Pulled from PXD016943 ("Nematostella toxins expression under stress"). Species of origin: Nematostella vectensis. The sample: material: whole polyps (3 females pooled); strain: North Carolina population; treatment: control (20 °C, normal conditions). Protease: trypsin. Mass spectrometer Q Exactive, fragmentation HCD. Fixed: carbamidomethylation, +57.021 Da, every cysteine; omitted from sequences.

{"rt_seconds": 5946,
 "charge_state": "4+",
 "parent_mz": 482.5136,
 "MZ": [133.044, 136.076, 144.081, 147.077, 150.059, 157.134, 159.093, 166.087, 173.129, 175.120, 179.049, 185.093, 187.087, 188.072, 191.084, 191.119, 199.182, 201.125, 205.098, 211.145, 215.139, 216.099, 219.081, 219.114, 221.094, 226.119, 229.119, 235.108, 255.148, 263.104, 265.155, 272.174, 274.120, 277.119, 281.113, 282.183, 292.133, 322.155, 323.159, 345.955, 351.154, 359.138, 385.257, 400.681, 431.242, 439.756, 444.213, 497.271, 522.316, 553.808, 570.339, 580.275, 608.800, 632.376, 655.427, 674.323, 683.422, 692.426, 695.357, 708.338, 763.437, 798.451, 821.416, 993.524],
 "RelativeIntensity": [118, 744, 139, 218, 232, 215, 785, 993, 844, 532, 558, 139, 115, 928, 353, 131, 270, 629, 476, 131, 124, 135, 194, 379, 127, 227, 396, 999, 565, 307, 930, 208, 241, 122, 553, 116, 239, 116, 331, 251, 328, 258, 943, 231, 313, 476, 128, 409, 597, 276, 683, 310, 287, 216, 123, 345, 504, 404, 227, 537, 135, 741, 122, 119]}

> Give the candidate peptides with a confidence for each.
LEHAEQLLDWGIHPIR
Assignment confidence: firm

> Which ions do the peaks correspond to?
159.093 [immonium W]; 175.120 [y1]; 215.139 [a2]; 226.119 [b4 2+]; 359.138 [int DWG]; 385.257 [y3]; 431.242 [y7-NH3 2+]; 439.756 [y7 2+]; 497.271 [y8 2+]; 522.316 [y4]; 553.808 [y9 2+]; 580.275 [b5]; 692.426 [y6]; 708.338 [b6]; 821.416 [b7]; 993.524 [y8]

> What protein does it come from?
T-complex protein 1 subunit epsilon (NEMVEDRAFT_v1g233945, A7RGP0), residues 123 to 138 (other genes whose proteins hold it: 1).

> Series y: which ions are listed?
y1, y3, y4, y6, y7, y8 and y9.

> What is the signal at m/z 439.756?
At m/z 439.756: y7 2+, corresponding to the last 7 residues (WGIHPIR), charge 2+.

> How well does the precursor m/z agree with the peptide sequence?
By calculation the m/z is 482.5101, which means an error of +7.3 ppm.